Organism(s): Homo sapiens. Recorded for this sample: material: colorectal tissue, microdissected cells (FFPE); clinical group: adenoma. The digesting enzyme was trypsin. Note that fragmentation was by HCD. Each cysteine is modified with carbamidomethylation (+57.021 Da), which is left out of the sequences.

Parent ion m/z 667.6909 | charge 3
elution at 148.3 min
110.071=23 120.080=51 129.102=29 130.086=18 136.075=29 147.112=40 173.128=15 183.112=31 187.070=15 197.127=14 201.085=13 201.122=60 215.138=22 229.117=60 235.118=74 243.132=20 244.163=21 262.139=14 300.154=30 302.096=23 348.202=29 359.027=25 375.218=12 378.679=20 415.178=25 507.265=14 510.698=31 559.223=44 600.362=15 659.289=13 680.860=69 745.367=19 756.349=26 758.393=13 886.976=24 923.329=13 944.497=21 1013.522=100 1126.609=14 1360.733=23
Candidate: LDGEIIPHIPANQEVLN(deam)K (0.99)
Molecular formula: C89H145N23O29
Calculated mass: 2000.0579 Da
Precursor mass error: -3.5 ppm
Matched intensity: 66%
Bond coverage: 9 of 17
From protein: Adenylosuccinate synthetase isozyme 2 (ADSS2, P30520)
Ion assignments:
ion	m/z
y1	147.112
y2	262.139
y3	375.218
y9	1013.522
y9++	507.265
y10	1126.609
y12	1360.733
y12++	680.860
y16++	886.976
y17++	944.497
b2	229.117
b4	415.178
y1-H2O	129.102
y1-NH3	130.086
a2	201.122
internal GE	187.070
internal EI-CO	215.138
internal PH	235.118
internal EI	243.132
internal GEI	300.154
internal DGE	302.096
internal IPH	348.202
immonium H	110.071